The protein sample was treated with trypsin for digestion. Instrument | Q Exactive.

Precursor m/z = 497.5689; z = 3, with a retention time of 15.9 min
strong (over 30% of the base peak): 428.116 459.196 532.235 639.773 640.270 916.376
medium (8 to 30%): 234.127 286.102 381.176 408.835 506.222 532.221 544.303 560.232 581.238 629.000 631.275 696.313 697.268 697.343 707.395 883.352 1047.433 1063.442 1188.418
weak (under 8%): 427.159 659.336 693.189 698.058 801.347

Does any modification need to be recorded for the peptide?
Yes, list deamidation on N6.

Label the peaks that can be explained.
y4 (506.222), y7 +SAH (801.347), y8 +N[Deamidated] (916.376), y9 +F (1063.442), y9++ (532.221), y11++ +TN (639.773), y12++ +I (696.313), y11++ M+1 (640.270)

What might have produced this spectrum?
VITNFN[Deamidated]SAHDTDR
Estimated confidence: 0.99

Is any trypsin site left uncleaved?
There are none.

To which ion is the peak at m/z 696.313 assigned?
The ion at m/z 696.313 is y12++, corresponding to the last 12 residues (ITNFNSAHDTDR), charge 2+.